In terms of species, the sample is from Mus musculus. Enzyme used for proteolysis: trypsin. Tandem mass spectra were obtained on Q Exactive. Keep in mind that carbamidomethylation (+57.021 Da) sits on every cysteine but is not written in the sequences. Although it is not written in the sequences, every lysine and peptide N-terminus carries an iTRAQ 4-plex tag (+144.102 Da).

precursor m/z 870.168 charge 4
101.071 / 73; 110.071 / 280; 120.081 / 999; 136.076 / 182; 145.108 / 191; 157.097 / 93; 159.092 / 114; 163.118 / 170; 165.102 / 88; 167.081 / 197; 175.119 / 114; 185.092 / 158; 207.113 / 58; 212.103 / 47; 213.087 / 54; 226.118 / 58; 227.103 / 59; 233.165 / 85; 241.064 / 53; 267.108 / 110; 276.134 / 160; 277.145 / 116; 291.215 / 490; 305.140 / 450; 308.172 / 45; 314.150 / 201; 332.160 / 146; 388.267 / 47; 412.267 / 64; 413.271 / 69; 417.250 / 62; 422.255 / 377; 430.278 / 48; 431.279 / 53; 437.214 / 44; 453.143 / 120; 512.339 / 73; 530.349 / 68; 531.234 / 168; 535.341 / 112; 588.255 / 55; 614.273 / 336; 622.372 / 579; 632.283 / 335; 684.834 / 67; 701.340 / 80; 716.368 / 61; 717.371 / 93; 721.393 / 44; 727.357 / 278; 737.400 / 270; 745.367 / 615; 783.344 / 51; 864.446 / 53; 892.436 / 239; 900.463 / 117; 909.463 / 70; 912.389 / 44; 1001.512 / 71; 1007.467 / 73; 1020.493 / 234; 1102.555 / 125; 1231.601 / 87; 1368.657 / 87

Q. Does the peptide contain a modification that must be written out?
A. Yes, specifically deamidation on N24.

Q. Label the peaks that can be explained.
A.
101.071 → Imm-Q
110.071 → Imm-H
120.081 → Imm-F
136.076 → Imm-Y
145.108 → intact tag
157.097 → int(PS-CO)
167.081 → int(PS-H2O)
185.092 → int(PS)
226.118 → int(QP)
227.103 → int(PE)
267.108 → int(HE)
276.134 → int(FQ)
277.145 → a(1)
291.215 → y(1)
305.140 → b(1)
308.172 → int(GIH)
314.150 → int(PSF-H2O)
332.160 → int(PSF)
422.255 → y(2)
437.214 → int(GIHE)
531.234 → b(3)
535.341 → y(3)
614.273 → b(4)-H2O
622.372 → y(4)
632.283 → b(4)
684.834 → y(10) 2+
717.371 → a(5)
727.357 → b(5)-H2O
737.400 → y(5)
745.367 → b(5)
864.446 → a(6)
892.436 → b(6)
900.463 → y(6)
1001.512 → y(7)
1007.467 → y(17) 2+
1020.493 → b(7)
1102.555 → y(8)
1231.601 → y(9)
1368.657 → y(10)

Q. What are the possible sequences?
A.
1. CPETLFQPSFIGMESAGIHETTYN[Deamidated]SIMK, secure